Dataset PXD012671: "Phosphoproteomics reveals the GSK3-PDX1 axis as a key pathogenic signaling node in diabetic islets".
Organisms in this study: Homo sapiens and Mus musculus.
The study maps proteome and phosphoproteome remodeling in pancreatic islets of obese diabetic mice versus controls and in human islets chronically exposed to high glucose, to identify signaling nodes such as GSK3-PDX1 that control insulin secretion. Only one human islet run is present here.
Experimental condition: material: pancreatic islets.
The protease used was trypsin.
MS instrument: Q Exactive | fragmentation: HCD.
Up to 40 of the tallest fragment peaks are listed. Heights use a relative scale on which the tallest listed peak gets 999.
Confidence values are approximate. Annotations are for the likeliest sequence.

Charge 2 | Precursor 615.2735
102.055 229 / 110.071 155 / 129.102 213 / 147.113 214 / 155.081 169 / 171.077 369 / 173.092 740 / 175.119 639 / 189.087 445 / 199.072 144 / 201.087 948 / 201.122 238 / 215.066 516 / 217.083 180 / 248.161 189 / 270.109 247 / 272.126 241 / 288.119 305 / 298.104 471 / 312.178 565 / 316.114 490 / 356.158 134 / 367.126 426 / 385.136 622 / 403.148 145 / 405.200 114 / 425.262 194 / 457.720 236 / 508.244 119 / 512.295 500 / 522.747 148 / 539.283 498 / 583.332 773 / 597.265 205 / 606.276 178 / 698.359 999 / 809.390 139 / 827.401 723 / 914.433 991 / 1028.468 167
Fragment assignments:
175.119: y1 +R
312.178: y2 +H
425.262: y3 +I
512.295: y4 +S
583.332: y5 +A
698.359: y6 +D
827.401: y7 +E
914.433: y8 +S
457.720: y8²⁺
508.244: y9²⁺ +T
215.066: b2 +[Acetyl]-GD
316.114: b3 +T
403.148: b4 +S
809.390: y7-H2O
405.200: y7-H2O²⁺
298.104: b3-H2O
385.136: b4-H2O
288.119: a3
171.077: TS-H2O internal
189.087: TS internal
199.072: DT-H2O internal
201.122: SI internal
217.083: DT internal
102.055: imm E
110.071: imm H
Ranking:
- [Acetyl]-GDTSEDASIHR (confident)
Modifications: acetylation on the N-terminus | Formula: C48H76N16O22 | Calculated mass: 1228.5320 Da | Share of listed intensity explained: 69% | Taxon: Homo sapiens | Neutral mass: 1228.532 Da | Order not fixed by the main ion series: G1-D2